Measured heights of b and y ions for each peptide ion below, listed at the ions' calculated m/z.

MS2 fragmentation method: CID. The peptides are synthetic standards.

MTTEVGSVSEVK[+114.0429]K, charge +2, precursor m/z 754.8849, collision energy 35
233.095	2	b2
334.143	1	b3
389.251	13	y2
445.751	4	y7^2
463.186	10	b4
474.261	1	y8^2
488.319	11	y3
523.796	4	y9^2
562.254	8	b5
588.317	7	y10^2
617.362	16	y4
619.276	3	b6
638.841	34	y11^2
681.832	8	b12^2
689.365	11	y12^2
704.394	54	y5
706.308	10	b7
803.462	14	y6
805.376	5	b8
890.494	21	y7
892.408	2	b9
947.516	100	y8
1046.584	29	y9
1120.519	3	b11
1175.627	5	y10
1276.674	4	y11
1362.657	10	b12

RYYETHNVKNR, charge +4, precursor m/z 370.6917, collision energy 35
175.119	2	y1
256.481	8	y6^3
258.666	2	y4^2
284.133	6	b6^3
289.162	15	y2
290.163	72	y7^3
306.642	4	b4^2
315.688	7	y5^2
320.172	42	b2
333.177	2	y8^3
355.170	9	b8^3
357.166	4	b5^2
384.217	44	y6^2
387.532	3	y9^3
397.868	1	b9^3
417.257	12	y3
425.696	6	b6^2
434.741	100	y7^2
441.886	2	y10^3
483.235	52	b3
499.262	28	y8^2
516.325	3	y4
532.251	4	b8^2
580.794	2	y9^2
612.278	23	b4
630.368	8	y5

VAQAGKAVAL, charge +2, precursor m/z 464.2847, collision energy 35
132.102	2	y1
171.113	10	b2
203.139	42	y2
299.171	29	b3
302.207	3	y3
313.685	1	b7^2
315.203	2	y7^2
363.219	5	b8^2
370.208	63	b4
373.245	3	y4
379.232	100	y8^2
398.737	58	b9^2
414.751	9	y9^2
427.230	12	b5
501.340	4	y5
555.325	4	b6
558.361	51	y6
626.362	8	b7
629.398	47	y7
725.430	81	b8
757.457	12	y8
796.468	54	b9
828.494	2	y9

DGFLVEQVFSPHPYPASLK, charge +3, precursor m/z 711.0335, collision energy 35
320.124	10	b3
388.221	1	y7^2
433.208	11	b4
456.751	33	y8^2
505.277	11	y9^2
532.277	12	b5
548.793	100	y10^2
622.327	15	y11^2
661.319	3	b6
671.861	7	y12^2
727.359	2	b13^2
735.891	9	y13^2
775.435	4	y7
789.378	1	b7
800.412	67	y14^2
849.946	56	y15^2
888.446	6	b8
906.488	35	y16^2
1035.515	36	b9
1122.547	4	b10

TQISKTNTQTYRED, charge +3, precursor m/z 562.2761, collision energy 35
230.114	22	b2
343.198	5	b3
419.188	2	y3
430.230	2	b4
437.735	1	b8^2
456.707	2	y7^2
501.764	2	b9^2
513.728	2	y8^2
552.288	4	b10^2
582.252	4	y4
628.299	2	y10^2
671.815	25	y11^2
683.299	11	y5
728.357	100	y12^2
773.415	2	b7
776.392	2	b13^2
811.358	2	y6

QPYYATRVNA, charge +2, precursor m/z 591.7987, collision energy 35
204.098	9	y2
303.166	8	y3
389.182	2	b3
459.267	24	y4
479.243	31	y8^2
490.253	2	b8^2
527.769	4	y9^2
547.275	100	b9^2
552.245	4	b4
560.315	55	y5
631.352	39	y6
794.416	13	y7
957.479	6	y8
979.500	2	b8

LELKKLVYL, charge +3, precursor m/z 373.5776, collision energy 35
132.102	27	y1
242.660	3	b4^2
243.134	59	b2
295.165	23	y2
356.218	34	b3
363.250	5	b6^2
382.257	2	y6^2
412.784	10	b7^2
438.799	100	y7^2
484.313	3	b4
494.315	85	b8^2
503.321	52	y8^2
635.413	2	y5
763.508	1	y6

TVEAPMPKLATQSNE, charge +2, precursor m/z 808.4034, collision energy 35
330.166	14	b3
349.135	14	y3
401.203	24	b4
477.194	10	y4
494.259	5	y9^2
559.779	10	y10^2
578.242	24	y5
608.306	33	y11^2
629.296	29	b6
634.339	10	b12^2
643.824	48	y12^2
649.279	14	y6
677.855	10	b13^2
708.345	57	y13^2
726.349	19	b7
734.877	29	b14^2
757.880	24	y14^2
762.363	14	y7
854.444	10	b8
967.528	14	b9
987.511	57	y9
1038.565	29	b10
1118.551	81	y10
1139.613	14	b11
1215.604	100	y11
1267.672	33	b12
1286.641	14	y12
1354.703	14	b13